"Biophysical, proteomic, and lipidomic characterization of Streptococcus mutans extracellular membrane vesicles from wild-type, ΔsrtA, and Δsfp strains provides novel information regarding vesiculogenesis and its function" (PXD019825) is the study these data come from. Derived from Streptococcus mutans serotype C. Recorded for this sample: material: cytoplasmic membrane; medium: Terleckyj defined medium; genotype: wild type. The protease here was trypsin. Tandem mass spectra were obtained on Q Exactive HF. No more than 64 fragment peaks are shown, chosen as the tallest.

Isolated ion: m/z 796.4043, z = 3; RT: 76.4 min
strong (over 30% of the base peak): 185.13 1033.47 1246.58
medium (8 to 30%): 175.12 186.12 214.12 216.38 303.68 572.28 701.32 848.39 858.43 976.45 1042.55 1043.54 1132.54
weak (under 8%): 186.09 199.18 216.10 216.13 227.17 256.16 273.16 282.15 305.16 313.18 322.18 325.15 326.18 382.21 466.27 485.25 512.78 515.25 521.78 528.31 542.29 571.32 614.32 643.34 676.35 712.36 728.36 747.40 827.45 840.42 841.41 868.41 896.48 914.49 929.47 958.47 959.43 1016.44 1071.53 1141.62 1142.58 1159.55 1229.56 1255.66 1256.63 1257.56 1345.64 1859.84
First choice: IAAGSKPTTSQVNVGQFESYFR
Posterior probability: 99%
Calculated monoisotopic mass: 2386.1917 Da; Bonds covered: 17 of 21; Species: Streptococcus mutans; Residues the ladder does not order: I1-A2, S5-K6, P7-T9
Interpreted peaks: 1033.47 y8; 185.13 b2; 1246.58 y10; 848.39 y6; 1132.54 y9; 1042.55 b11; 572.28 y4; 701.32 y5; 976.45 y7; 175.12 y1; 186.12 int(VN-CO); 214.12 int(VN); 1345.64 y11; 1016.44 y8-NH3; 512.78 b11-H2O++; 827.45 b9; 896.48 b10-H2O; 322.18 y2; 216.13 int(SK); 1141.62 b12; 914.49 b10; 1229.56 y10-NH3; 521.78 b11++; 1255.66 b13; 305.16 y2-NH3; 216.10 int(SQ); 959.43 y7-NH3; 515.25 int(PTTSQ); 614.32 int(PTTSQV); 728.36 y12-H2O++; 528.31 b6; 256.16 b3; 485.25 y3; 571.32 b12++; 382.21 b5-H2O; 313.18 b4; 273.16 int(GSK)